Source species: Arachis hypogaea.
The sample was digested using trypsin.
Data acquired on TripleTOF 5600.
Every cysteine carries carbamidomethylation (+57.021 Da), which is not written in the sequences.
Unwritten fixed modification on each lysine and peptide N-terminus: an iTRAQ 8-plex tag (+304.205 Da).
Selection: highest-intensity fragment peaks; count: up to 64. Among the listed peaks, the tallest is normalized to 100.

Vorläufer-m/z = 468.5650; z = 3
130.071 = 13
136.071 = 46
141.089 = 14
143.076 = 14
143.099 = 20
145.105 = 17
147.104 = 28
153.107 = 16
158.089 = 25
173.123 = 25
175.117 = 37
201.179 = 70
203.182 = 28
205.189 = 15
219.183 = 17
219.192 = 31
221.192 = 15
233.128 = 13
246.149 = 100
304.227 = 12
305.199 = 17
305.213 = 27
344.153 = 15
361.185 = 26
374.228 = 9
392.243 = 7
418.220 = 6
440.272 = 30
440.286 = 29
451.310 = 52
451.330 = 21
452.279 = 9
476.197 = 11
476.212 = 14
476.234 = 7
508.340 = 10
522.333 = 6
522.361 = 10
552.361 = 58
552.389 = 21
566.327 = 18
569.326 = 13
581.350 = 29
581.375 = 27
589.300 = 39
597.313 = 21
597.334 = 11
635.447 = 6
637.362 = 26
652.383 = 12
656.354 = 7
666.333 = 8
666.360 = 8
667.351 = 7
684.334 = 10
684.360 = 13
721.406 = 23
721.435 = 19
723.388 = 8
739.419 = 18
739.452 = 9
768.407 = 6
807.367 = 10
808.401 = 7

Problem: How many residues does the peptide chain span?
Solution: It contains 9 residues.

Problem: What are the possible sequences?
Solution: YESMLDDAR
Assignment confidence: 99%

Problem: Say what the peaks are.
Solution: 175.117 (y_1), 361.185 (y_3), 476.212 (y_4), 589.300 (y_5), 807.367 (y_7), 597.313 (b_2), 684.360 (b_3), 344.153 (y_3-NH3), 666.333 (b_3-H2O), 440.286 (a_1), 569.326 (a_2), 656.354 (a_3), 305.213 (tag ion)

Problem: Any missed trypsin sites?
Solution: None were missed.

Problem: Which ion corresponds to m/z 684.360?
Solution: The identity of the m/z 684.360 peak is b_3: the first 3 residues (YES), charge 1+.

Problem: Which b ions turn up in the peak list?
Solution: b2 and b3.

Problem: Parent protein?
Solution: WEB family protein (Ahy_B03g067580, A0A445A763), residues 510 to 518; the same sequence is also encoded elsewhere (other genes: 3).